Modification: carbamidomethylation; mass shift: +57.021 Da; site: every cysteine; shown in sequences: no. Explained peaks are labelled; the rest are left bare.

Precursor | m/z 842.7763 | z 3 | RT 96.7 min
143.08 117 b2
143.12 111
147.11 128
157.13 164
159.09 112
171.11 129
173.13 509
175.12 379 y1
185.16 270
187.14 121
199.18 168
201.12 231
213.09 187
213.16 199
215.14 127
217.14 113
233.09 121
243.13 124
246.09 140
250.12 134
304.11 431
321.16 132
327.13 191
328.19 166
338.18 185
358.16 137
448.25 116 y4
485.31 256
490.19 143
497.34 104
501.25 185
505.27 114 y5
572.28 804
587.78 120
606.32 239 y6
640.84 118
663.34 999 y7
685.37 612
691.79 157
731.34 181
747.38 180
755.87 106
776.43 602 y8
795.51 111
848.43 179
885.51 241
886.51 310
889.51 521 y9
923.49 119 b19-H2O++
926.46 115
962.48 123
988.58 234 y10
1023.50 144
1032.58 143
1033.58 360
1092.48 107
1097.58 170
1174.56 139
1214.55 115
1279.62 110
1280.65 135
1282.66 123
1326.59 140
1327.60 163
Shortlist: {"AADPTFAMGHAIANGLVLIGTGSSVR": "fairly confident, 90%"}
Elemental formula: C110H180N32O34S | Theoretical neutral mass: 2525.3060 Da | Precursor mass error: +0.4 ppm | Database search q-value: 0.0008 | Stretches of unproven order: D3-L16, S23-V25

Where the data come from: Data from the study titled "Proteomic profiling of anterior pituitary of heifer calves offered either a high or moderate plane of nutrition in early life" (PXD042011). Taxon: Bos taurus. Recorded for this sample: material: anterior pituitary; time: 21 weeks of age. Proteolysis was carried out with trypsin. MS2 spectra: HCD, acquired on Q Exactive HF.